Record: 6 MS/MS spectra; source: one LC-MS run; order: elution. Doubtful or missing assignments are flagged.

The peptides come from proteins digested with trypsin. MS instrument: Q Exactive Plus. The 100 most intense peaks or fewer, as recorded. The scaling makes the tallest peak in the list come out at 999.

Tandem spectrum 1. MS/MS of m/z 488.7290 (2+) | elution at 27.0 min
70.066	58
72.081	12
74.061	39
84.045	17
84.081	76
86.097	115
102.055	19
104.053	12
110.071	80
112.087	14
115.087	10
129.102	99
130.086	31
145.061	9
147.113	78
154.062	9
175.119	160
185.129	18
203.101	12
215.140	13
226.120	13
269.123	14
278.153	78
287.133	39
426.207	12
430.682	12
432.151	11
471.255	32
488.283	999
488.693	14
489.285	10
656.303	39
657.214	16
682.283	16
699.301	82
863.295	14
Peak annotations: nothing assigned
Interpretation: none found

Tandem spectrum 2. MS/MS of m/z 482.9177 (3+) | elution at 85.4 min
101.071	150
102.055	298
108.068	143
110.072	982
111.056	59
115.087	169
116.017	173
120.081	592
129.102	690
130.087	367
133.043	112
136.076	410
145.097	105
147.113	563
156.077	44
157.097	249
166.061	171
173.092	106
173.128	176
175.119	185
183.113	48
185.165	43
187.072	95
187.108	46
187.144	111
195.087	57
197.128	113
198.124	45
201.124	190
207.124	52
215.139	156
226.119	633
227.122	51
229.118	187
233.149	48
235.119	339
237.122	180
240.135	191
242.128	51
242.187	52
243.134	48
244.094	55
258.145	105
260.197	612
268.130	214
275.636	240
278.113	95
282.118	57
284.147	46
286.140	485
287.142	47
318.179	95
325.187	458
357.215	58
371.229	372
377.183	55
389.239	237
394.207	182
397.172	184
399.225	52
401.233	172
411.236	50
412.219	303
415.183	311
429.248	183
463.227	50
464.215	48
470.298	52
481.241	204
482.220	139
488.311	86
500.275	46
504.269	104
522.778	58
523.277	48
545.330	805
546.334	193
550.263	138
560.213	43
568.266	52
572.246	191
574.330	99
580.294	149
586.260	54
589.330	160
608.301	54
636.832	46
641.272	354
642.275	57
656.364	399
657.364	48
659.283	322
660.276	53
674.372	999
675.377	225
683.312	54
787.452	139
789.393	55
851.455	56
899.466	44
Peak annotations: nothing assigned
Interpretation: unidentified

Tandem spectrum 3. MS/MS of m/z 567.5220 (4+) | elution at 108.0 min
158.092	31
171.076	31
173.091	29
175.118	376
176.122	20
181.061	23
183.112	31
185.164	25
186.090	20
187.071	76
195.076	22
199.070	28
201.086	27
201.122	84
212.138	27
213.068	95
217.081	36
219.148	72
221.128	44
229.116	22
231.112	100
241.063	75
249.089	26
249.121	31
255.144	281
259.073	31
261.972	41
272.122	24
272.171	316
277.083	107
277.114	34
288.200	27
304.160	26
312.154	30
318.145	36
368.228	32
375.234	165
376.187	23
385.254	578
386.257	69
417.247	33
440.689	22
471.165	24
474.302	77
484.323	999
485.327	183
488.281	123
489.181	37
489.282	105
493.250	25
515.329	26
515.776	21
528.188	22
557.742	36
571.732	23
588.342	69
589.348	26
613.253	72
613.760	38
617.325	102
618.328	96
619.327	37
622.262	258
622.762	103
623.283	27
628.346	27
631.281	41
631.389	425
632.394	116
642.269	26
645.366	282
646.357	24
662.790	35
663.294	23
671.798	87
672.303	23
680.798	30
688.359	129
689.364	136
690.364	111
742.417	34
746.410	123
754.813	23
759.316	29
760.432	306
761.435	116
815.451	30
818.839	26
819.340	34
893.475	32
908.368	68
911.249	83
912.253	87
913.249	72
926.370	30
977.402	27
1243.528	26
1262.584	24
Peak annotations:
y1+ +R	175.118
y2+ +P	272.171
y3+ +L	385.254
y4+ +V	484.323
y5+ +F	631.389
y6+ +E	760.432
b2+ +ES	217.081
b12++	680.798
b14++ +M[+15.9949]E	818.839
y1-NH3+	158.092
y2-NH3+	255.144
y3-NH3+	368.228
y6-H2O+	742.417
b2-H2O+	199.070
b6-H2O+	642.269
b8-H2O+	908.368
b11-H2O+	1243.528
b11-H2O++	622.262
b12-H2O++	671.798
TV-H2O internal	183.112
GE internal	187.071
TV internal	201.122
FT-CO internal	221.128
FT-H2O internal	231.112
M[+15.9949]E-CO internal	249.089
FT internal	249.121
M[+15.9949]E-H2O internal	259.073
M[+15.9949]E internal	277.083
EFV internal	376.187
y1+ 13C	176.122
y3+ 13C	386.257
y4+ 13C	485.327
b11-H2O++ 13C	622.762
y5+ 13C	632.394
b12-H2O++ 13C	672.303
y6+ 13C	761.435
b14++ 13C	819.340
Interpretation: ESGEKEEHSFTVM[+15.9949]EFVLPR
Conf.: 99%

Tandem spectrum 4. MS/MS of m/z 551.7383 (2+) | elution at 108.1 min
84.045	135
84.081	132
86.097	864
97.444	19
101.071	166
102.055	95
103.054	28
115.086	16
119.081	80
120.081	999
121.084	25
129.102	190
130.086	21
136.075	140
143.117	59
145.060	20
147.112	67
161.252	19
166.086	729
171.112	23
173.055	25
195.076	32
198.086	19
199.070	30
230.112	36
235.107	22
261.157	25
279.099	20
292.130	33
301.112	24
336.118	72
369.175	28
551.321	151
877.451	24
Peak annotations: nothing assigned
Interpretation: not identified

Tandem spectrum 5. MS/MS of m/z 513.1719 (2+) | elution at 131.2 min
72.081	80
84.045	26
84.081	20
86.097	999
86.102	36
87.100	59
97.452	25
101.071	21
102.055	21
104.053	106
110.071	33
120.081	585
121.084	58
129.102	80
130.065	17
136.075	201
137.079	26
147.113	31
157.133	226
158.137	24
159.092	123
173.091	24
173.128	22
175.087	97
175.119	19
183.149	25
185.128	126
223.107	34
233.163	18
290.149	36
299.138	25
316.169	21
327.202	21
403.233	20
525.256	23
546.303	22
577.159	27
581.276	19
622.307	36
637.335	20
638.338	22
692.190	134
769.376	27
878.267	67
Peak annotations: nothing assigned
Interpretation: unidentified

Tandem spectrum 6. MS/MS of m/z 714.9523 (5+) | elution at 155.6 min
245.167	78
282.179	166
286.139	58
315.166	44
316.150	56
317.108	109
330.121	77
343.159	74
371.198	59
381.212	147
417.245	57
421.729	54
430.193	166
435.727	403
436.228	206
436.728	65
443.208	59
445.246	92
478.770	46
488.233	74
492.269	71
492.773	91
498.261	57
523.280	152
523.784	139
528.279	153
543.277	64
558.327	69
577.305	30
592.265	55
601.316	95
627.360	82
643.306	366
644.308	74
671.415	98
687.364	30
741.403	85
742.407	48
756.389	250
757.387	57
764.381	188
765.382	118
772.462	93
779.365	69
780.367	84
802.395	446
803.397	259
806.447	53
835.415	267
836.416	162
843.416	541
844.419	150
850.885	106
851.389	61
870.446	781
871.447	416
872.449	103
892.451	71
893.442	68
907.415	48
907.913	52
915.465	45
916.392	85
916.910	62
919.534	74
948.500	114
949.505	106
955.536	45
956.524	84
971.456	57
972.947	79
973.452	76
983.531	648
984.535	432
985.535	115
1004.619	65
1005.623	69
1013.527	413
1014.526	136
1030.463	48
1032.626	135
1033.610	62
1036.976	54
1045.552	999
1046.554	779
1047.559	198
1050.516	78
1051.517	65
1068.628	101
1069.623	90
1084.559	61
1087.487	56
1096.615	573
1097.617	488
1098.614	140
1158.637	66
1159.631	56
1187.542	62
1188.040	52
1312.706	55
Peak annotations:
y3+ +FSK	381.212
y4+ +F	528.279
y5+ +D	643.306
y6+ +L	756.389
y7+ +S	843.416
y9+ +GL	1013.527
y10+ +A	1084.559
b3+ +LSN	315.166
b4+ +D	430.193
b5+ +L	543.277
b18++	1030.463
b21++ +SLN	1187.542
y9-H2O++	498.261
SLD internal	316.150
SND internal	317.108
NDL internal	343.159
y5+ 13C	644.308
y6+ 13C	757.387
y7+ 13C	844.419
y9+ 13C	1014.526
b21++ 13C	1188.040
Interpretation: LSNDLMGSYAEM[+15.9949]KLDHTHSLNIAGLSLDFFSK
Conf.: 80%
Other possibilities: LSNDLM[+15.9949]GSYAEMKLDHTHSLNIAGLSLDFFSK 10%
The peaks do not settle the modification site.